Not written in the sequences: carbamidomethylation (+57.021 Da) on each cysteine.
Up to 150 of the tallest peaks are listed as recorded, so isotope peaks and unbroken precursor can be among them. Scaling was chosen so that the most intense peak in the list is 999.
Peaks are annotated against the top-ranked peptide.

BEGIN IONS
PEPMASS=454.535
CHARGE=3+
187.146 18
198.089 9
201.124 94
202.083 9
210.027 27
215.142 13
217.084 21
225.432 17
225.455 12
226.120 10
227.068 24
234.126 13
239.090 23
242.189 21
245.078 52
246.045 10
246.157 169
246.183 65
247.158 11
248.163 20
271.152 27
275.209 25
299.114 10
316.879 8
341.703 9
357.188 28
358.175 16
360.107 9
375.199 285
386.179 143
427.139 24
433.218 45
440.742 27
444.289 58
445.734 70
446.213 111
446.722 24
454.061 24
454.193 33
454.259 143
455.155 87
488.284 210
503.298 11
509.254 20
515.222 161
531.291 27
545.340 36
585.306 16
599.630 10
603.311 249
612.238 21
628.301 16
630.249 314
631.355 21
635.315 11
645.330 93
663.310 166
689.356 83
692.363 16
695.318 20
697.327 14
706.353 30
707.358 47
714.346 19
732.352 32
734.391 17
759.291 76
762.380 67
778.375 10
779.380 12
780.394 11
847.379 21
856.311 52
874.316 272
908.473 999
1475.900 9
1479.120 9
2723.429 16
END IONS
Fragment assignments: 246.157 y2 +AR; 375.199 y3 +E; 488.284 y4 +L; 603.311 y5 +D; 732.352 y6 +E; 847.379 y7 +D; 271.152 b2 +RN; 386.179 b3 +D; 515.222 b4 +E; 630.249 b5 +D; 759.291 b6 +E; 874.316 b7 +D; 357.188 y3-H2O; 358.175 y3-NH3; 585.306 y5-H2O; 714.346 y6-H2O; 612.238 b5-H2O; 856.311 b7-H2O; 217.084 int(DE-CO); 227.068 int(DE-H2O); 245.078 int(DE); 360.107 int(DED); 247.158 y2 iso1
Proposed peptide: RNDEDEDLEAR
How sure: 0.99
Modifications: none | Chemical formula: C52H84N18O25 | Intensity explained: 44% | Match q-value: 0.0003 | Species: Saccharomyces cerevisiae | Observed mass: 1360.583 Da | Order not shown by the fragments: R1-N2, A10-R11

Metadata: The study covers Chlamydomonas reinhardtii and Saccharomyces cerevisiae. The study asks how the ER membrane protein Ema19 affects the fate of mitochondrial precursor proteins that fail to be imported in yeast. Yeast grown in full glucose medium, glass-bead lysis, GFP-Trap pull-down, on-bead trypsin digest, C18 stage tips; 30 cm C18 column, 90 min gradient, Q Exactive HF, data-dependent top15 HCD. Sample conditions: material: cell lysate; medium: full medium with 2% glucose; extract: GFP-Trap co-immunoprecipitation, on-bead tryptic digest. Digestion protease: trypsin. Acquisition was done on Q Exactive HF. Fragments with a clear isotope pattern were recalculated as singly charged ions.